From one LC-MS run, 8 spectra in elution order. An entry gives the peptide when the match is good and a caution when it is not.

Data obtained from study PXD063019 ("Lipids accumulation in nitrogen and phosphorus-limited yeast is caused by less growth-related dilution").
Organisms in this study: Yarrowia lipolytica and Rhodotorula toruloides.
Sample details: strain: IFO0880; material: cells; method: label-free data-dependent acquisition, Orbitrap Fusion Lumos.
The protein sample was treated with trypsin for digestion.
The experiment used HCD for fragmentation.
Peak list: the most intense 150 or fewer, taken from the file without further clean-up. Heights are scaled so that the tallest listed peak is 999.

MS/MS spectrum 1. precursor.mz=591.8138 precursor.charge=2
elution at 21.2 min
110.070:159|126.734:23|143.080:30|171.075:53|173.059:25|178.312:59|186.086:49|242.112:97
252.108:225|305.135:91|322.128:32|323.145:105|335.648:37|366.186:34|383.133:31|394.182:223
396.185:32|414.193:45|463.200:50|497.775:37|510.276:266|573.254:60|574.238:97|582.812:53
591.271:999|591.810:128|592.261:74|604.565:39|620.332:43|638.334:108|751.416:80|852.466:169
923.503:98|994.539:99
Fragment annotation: 110.070 imm(H); 143.080 int. AA; 171.075 b2-H2O+; 242.112 b3-H2O+; 414.193 b5-H2O+; 497.775 y9++; 510.276 y4+; 582.812 precursor-H2O++; 591.810 precursor++; 638.334 y5+; 751.416 y6+; 852.466 y7+; 923.503 y8+; 994.539 y9+
Proposed sequence: STAATLQPHTR [99%]
Monoisotopic mass: 1181.6153 Da | Cleavages seen: 6 of 10 | Termini: one end was not made by the enzyme

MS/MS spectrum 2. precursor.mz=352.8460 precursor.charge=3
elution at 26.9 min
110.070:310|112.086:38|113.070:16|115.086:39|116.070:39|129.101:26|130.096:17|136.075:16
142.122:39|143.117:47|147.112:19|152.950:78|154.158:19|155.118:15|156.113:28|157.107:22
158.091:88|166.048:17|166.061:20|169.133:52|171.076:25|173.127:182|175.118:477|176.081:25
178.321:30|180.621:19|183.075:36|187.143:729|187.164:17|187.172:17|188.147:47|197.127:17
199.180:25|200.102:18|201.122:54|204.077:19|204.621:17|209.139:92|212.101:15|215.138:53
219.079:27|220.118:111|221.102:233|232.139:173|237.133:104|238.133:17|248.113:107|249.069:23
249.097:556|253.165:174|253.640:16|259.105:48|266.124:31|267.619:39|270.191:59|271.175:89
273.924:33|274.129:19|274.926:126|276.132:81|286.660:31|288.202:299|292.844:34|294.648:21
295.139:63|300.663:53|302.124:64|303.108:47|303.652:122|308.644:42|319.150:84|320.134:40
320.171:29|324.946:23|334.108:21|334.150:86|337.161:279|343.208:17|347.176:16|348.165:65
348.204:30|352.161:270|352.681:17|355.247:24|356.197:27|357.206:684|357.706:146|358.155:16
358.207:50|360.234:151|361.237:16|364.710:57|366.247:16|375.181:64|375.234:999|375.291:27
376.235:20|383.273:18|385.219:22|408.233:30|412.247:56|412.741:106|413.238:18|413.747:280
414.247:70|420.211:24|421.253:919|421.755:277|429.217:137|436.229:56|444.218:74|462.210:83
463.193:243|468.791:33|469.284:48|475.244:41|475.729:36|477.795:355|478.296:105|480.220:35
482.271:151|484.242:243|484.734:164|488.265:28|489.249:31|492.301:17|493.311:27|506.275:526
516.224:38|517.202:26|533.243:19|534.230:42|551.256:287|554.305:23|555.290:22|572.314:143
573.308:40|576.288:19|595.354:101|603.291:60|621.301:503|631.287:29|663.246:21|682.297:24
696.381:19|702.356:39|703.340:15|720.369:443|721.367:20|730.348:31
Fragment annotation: 110.070 imm(H); 112.086 imm(R-NH3); 157.107 y1-H2O+; 158.091 y1-NH3+; 173.127 int. SI-CO; 175.118 y1+; 183.075 b2-NH3+; 200.102 b2+; 201.122 int. SI; 209.139 int. HV-CO; 219.079 int. MS; 237.133 int. HV; 253.640 y4++; 266.124 int. QH; 267.619 b5-NH3++; 270.191 y2-H2O+; 271.175 y2-NH3+; 276.132 b5++; 288.202 y2+; 319.150 b3-H2O+; 320.134 b3-NH3+; 334.108 int. DMS; 337.161 b3+; 352.161 int. HVD; 375.234 y3+; 376.235 y3+ isotope; 408.233 a4+; 420.211 y7-H2O++; 429.217 y7++; 436.229 b4+; 480.220 int. QHVD; 484.242 y8-H2O++; 484.734 y8-NH3++; 488.265 y4-H2O+; 489.249 y4-NH3+; 506.275 y4+; 533.243 b5-H2O+; 534.230 b5-NH3+; 551.256 b5+; 603.291 y5-H2O+; 621.301 y5+; 682.297 b6+; 702.356 y6-H2O+; 703.340 y6-NH3+; 720.369 y6+; 721.367 y6+ isotope
Proposed sequence: AQHVDMSIR [99%]
Monoisotopic mass: 1055.5182 Da | Cleavages seen: 7 of 8 | Termini: one end was not made by the enzyme

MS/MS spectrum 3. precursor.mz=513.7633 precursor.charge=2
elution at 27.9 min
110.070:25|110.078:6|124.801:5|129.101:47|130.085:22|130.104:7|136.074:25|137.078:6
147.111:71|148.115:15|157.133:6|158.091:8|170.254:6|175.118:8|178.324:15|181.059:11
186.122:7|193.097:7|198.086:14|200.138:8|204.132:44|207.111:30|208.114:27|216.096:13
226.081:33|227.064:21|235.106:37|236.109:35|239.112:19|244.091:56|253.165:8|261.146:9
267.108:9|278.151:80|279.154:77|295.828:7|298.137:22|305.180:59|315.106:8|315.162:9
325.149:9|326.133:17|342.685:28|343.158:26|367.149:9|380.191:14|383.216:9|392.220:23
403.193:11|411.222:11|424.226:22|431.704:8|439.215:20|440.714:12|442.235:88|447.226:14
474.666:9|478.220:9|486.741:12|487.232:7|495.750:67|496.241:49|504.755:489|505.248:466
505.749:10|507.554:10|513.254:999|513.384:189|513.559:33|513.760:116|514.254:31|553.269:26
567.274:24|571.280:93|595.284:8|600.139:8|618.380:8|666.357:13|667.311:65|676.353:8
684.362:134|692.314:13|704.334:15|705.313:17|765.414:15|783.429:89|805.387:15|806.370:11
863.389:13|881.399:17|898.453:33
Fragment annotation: 110.070 imm(H); 129.101 y1-H2O+; 130.085 y1-NH3+; 130.104 y1-H2O+ isotope; 147.111 y1+; 148.115 y1+ isotope; 186.122 y2-H2O+; 204.132 y2+; 216.096 a2+; 226.081 b2-H2O+; 227.064 b2-NH3+; 239.112 int. HT; 244.091 b2+; 267.108 int. EH; 305.180 y3+; 315.162 a3+; 325.149 b3-H2O+; 326.133 b3-NH3+; 342.685 y6++; 343.158 b3+; 380.191 int. LEH; 383.216 y7-H2O++; 392.220 y7++; 403.193 b7-H2O++; 424.226 y4-H2O+; 431.704 b8-H2O++; 439.215 b4-NH3+; 440.714 b8++; 442.235 y4+; 504.755 precursor-H2O++; 505.248 precursor-NH3++; 505.749 precursor-NH3++ isotope; 513.760 precursor++; 553.269 y5-H2O+; 567.274 b5-H2O+; 571.280 y5+; 666.357 y6-H2O+; 684.362 y6+; 704.334 b6-H2O+; 705.313 b6-NH3+; 765.414 y7-H2O+; 783.429 y7+; 805.387 b7-H2O+; 806.370 b7-NH3+; 863.389 b8-NH3+; 898.453 y8+
Proposed sequence: QDVLEHTGK [99%]
Monoisotopic mass: 1025.5142 Da | Cleavages seen: 8 of 8 | Termini: one end was not made by the enzyme

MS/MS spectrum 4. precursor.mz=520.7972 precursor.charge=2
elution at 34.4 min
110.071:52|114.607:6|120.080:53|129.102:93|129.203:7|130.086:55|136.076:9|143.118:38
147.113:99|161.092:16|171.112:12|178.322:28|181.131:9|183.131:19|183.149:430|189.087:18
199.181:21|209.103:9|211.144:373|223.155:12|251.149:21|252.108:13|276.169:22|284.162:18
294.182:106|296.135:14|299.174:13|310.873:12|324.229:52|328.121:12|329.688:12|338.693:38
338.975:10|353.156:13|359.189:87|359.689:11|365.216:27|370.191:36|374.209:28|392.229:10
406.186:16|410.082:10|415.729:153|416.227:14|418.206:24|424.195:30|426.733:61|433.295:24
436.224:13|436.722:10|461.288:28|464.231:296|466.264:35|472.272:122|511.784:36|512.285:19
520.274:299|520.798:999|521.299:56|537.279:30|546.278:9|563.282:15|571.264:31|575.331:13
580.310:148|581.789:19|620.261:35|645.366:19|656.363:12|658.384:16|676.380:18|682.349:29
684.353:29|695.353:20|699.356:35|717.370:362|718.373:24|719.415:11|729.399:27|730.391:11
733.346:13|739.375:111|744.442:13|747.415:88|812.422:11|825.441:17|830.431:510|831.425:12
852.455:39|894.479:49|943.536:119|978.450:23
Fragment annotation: 110.071 imm(H); 120.080 imm(F); 129.102 y1-H2O+; 130.086 y1-NH3+; 147.113 y1+; 183.149 a2+; 211.144 b2+; 223.155 int. IH-CO; 251.149 int. IH; 252.108 int. HN; 276.169 y2-H2O+; 294.182 y2+; 324.229 b3+; 329.688 b6-H2O++; 338.693 b6++; 353.156 int. HNT; 359.189 y6++; 359.689 y6++ isotope; 365.216 y3+; 374.209 b7++; 415.729 y7++; 416.227 y7++ isotope; 424.195 int. HNTA; 433.295 a4+; 461.288 b4+; 466.264 y4+; 472.272 y8++; 520.798 precursor++; 521.299 precursor++ isotope; 563.282 y5-NH3+; 575.331 b5+; 580.310 y5+; 676.380 b6+; 699.356 y6-H2O+; 717.370 y6+; 718.373 y6+ isotope; 729.399 b7-H2O+; 730.391 b7-NH3+; 747.415 b7+; 894.479 b8+; 943.536 y8+
Proposed sequence: PLIHNTAFK [99%]
Monoisotopic mass: 1039.5815 Da | Cleavages seen: 8 of 8 | Termini: one end was not made by the enzyme

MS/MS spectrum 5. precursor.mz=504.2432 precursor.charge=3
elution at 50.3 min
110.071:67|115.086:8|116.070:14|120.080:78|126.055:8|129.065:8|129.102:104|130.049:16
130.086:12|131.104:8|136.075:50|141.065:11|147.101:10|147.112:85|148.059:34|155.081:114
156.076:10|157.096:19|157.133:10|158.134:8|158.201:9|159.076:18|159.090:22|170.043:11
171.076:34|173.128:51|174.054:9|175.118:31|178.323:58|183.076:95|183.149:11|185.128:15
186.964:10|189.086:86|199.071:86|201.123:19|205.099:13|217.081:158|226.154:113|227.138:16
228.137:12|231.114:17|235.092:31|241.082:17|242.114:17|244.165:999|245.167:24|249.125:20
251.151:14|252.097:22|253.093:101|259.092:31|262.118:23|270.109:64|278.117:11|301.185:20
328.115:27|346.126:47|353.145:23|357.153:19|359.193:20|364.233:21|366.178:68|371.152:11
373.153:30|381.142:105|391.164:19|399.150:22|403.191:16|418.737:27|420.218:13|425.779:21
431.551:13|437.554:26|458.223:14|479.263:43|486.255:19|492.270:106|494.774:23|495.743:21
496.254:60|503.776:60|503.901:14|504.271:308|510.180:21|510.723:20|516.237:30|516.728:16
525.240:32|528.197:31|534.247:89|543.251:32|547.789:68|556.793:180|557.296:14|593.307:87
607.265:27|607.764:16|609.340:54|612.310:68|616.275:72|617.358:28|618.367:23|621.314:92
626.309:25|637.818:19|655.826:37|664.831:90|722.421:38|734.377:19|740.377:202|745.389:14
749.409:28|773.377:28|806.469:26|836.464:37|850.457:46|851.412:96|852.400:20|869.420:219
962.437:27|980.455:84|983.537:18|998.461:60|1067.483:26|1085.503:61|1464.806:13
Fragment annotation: 110.071 imm(H); 120.080 imm(F); 129.102 y1-H2O+; 130.086 y1-NH3+; 141.065 int. AS-H2O; 147.112 y1+; 155.081 a2+; 159.076 int. AS; 183.076 b2+; 189.086 int. SE-CO; 199.071 int. SE-H2O; 217.081 int. SE; 226.154 y2-H2O+; 227.138 y2-NH3+; 228.137 int. NL; 241.082 int. EE-H2O; 242.114 a3+; 244.165 y2+; 245.167 y2+ isotope; 251.151 int. LH; 252.097 b3-H2O+; 253.093 int. HD; 259.092 int. EE; 262.118 int. FN; 270.109 b3+; 328.115 int. SEE-H2O; 346.126 int. SEE; 359.193 y3+; 364.233 int. LLH; 366.178 int. LHD; 373.153 int. EFN-H2O; 381.142 b4-H2O+; 391.164 int. EFN; 399.150 b4+; 418.737 y7++; 479.263 int. LLHD; 492.270 y8++; 496.254 y4+; 510.180 b5-H2O+; 528.197 b5+; 547.789 y9-H2O++; 556.793 y9++; 557.296 y9++ isotope; 609.340 y5+; 612.310 y10-H2O++; 621.314 y10++; 655.826 y11-H2O++; 664.831 y11++; 722.421 y6+; 836.464 y7+; 983.537 y8+
Proposed sequence: (pyro)-EASEEFNLLHDPK [70%]

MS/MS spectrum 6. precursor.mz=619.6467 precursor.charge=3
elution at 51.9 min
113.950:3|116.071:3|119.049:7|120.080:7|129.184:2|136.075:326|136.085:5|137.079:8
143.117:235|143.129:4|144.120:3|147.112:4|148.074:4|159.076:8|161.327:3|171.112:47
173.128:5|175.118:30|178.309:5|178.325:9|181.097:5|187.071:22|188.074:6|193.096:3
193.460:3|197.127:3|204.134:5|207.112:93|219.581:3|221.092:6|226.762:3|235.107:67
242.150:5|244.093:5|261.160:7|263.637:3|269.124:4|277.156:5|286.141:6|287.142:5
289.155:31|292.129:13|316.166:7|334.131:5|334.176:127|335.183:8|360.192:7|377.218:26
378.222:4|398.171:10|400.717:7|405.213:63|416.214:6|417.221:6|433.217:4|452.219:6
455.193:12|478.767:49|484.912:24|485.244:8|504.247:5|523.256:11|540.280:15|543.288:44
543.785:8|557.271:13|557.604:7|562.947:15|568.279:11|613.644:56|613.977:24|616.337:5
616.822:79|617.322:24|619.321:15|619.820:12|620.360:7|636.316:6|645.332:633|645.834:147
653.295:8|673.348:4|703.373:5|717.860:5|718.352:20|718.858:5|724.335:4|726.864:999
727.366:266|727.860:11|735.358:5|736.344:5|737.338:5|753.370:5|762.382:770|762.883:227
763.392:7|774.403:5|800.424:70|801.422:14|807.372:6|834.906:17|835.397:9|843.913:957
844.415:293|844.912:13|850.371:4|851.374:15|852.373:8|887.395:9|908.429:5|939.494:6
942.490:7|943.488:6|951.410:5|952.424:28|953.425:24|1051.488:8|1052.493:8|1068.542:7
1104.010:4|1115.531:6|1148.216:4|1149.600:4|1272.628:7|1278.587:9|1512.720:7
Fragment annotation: 120.080 imm(F); 136.075 imm(Y); 137.079 imm(Y) isotope; 143.117 a2+; 144.120 a2+ isotope; 159.076 int. SA; 171.112 b2+; 175.118 y1+; 193.096 int. YG-CO; 207.112 int. YA-CO; 221.092 int. YG; 235.107 int. YA; 242.150 int. IQ; 277.156 int. IY; 292.129 int. AYG; 316.166 b3-H2O+; 334.176 b3+; 377.218 a4+; 378.222 a4+ isotope; 398.171 int. YAY; 400.717 y7++; 405.213 b4+; 433.217 int. FER; 455.193 int. YAYG; 478.767 y8++; 540.280 a5+; 543.288 y9++; 543.785 y9++ isotope; 562.947 y14+++; 568.279 b5+; 613.644 precursor-H2O+++; 613.977 precursor-H2O+++ isotope; 616.337 y5+; 616.822 y10++; 617.322 y10++ isotope; 645.332 y11++; 645.834 y11++ isotope; 703.373 y6+; 717.860 y12-H2O++; 718.352 y12-NH3++; 718.858 y12-NH3++ isotope; 726.864 y12++; 727.366 y12++ isotope; 753.370 y13-H2O++; 762.382 y13++; 762.883 y13++ isotope; 763.392 y13++ 2nd isotope; 800.424 y7+; 801.422 y7+ isotope; 834.906 y14-H2O++; 835.397 y14-NH3++; 843.913 y14++; 844.415 y14++ isotope; 844.912 y14++ 2nd isotope; 939.494 y8-NH3+; 1068.542 y9-NH3+; 1272.628 y11-NH3+
Proposed sequence: GIYAYGFERPSAIQQ(deam)R [50%]; or GIYAYGFERPSAIQ(deam)QR [45%]

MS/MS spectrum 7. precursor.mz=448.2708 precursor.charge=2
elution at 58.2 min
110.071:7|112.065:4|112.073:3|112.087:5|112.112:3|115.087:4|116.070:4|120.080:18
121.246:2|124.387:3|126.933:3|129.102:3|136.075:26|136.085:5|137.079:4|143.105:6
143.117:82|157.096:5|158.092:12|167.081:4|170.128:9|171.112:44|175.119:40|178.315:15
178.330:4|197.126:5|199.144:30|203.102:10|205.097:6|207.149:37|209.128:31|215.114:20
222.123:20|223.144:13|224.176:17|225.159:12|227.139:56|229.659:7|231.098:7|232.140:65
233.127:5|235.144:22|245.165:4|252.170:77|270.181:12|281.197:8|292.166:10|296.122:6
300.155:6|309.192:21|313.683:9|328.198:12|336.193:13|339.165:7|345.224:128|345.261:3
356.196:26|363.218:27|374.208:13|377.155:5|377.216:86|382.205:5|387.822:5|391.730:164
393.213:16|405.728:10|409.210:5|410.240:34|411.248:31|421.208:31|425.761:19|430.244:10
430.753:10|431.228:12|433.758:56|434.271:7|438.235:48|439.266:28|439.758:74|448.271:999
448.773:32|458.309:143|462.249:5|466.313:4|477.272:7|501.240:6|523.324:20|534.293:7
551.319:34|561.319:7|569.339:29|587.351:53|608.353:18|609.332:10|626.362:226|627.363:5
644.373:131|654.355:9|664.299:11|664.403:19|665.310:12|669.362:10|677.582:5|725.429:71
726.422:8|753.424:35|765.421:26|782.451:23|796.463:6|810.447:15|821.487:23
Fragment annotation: 112.087 imm(R-NH3); 129.102 int. VG-CO; 143.117 a2+; 157.096 int. VG; 158.092 y1-NH3+; 171.112 b2+; 175.119 y1+; 215.114 y2-NH3+; 229.659 y4++; 232.140 y2+; 252.170 b3-H2O+; 270.181 b3+; 309.192 b4-H2O+; 313.683 y6++; 328.198 y3-NH3+; 345.224 y3+; 363.218 y7++; 410.240 a5+; 411.248 y8-NH3++; 438.235 b5+; 439.266 precursor-H2O++; 439.758 precursor-NH3++; 448.271 precursor++; 448.773 precursor++ isotope; 458.309 y4+; 523.324 a6+; 551.319 b6+; 569.339 y5+; 608.353 y6-H2O+; 609.332 y6-NH3+; 626.362 y6+; 627.363 y6+ isotope; 664.403 b7+; 725.429 y7+; 821.487 y8-NH3+
Proposed sequence: GLVGE(-h2o)IIGR [70%]

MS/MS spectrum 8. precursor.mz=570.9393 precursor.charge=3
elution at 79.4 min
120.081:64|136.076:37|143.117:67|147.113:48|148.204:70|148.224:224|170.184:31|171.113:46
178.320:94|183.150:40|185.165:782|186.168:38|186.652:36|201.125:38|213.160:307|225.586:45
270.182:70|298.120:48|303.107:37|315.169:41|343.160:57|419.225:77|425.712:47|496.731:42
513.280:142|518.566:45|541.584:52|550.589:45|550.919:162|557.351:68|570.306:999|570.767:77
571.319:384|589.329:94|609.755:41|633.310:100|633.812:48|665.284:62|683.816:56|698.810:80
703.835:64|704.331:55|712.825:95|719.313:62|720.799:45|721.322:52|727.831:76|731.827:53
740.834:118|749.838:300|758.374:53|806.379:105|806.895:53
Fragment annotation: 143.117 int. LG-CO; 147.113 y1+; 171.113 int. LG; 185.165 a2+; 186.168 a2+ isotope; 201.125 int. IS; 213.160 b2+; 270.182 b3+; 315.169 y3-NH3+; 419.225 y4+; 589.329 y6+; 721.322 b7+; 740.834 y16-H2O++; 749.838 y16++; 806.379 y17++
Proposed sequence: VLGLGDLGVGGMGISQGK, carrying an iron(III) ion in place of three protons (+52.911 Da) at an undetermined site [40%]